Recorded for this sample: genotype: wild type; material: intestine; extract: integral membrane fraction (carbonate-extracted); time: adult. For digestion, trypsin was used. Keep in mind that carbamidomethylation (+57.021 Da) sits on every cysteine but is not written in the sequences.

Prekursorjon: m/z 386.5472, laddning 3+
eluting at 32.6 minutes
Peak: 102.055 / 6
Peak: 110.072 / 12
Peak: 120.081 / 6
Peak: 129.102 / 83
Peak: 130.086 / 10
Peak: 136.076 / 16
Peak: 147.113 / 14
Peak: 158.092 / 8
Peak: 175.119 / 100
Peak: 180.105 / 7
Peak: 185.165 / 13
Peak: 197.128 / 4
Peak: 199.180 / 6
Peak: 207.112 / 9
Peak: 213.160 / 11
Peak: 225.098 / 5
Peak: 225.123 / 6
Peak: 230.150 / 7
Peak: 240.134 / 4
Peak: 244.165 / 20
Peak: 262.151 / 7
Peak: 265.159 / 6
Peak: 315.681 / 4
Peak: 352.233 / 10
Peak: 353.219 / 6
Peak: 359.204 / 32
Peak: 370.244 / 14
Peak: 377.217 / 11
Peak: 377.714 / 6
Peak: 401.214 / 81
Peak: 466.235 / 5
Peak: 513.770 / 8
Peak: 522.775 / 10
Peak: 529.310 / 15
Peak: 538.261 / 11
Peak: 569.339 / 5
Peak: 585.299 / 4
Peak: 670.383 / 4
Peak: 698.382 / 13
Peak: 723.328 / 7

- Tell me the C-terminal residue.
  It is arginine (R).

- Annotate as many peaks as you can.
  y1 at 175.119 | y3 at 359.204 | b6 at 698.382 | y9 2+ at 522.775 | y9-H2O 2+ at 513.770 | y1-NH3 at 158.092 | y3 2+ at 180.105 | y2 at 262.151 | a2 at 199.180 | imm(E) at 102.055 | b5 at 569.339 | y8 2+ at 466.235

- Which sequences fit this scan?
  LLRGEETPSR
Assignment confidence: 99%

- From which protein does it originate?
  Vesicle transport protein SFT2C (Sft2d3, Q9CSV6), residues 132 to 141.

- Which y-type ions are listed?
  y1, y2, y3, y8 and y9.

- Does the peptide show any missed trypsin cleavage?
  Missed sites: 1, after R3.